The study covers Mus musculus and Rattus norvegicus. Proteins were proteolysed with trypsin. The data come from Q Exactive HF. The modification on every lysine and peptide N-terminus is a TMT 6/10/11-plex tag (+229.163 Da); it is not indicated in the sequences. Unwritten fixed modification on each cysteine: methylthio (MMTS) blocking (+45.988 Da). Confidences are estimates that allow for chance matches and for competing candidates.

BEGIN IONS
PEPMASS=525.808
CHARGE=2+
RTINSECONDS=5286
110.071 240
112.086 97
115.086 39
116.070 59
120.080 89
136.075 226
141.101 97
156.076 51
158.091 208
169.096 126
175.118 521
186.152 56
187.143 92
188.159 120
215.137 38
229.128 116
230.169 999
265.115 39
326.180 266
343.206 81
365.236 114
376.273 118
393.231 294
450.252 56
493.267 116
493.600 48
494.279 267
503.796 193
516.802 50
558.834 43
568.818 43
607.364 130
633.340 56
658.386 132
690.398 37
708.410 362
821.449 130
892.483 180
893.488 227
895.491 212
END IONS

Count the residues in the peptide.
The peptide is 7 residues long.

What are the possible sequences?
YTLTPAR
Match probability: 95%

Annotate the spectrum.
m/z 175.118: y1+
m/z 343.206: y3+
m/z 658.386: y6+
m/z 393.231: b1+
m/z 494.279: b2+
m/z 607.364: b3+
m/z 708.410: b4+
m/z 158.091: y1-NH3+
m/z 229.128: y2-NH3+
m/z 326.180: y3-NH3+
m/z 690.398: b4-H2O+
m/z 365.236: a1+
m/z 516.802: p-H2O++
m/z 141.101: internal PA-CO
m/z 169.096: internal PA
m/z 187.143: internal TL-CO
m/z 215.137: internal TL
m/z 112.086: imm. R-NH3
m/z 136.075: imm. Y
m/z 230.169: cleaved tag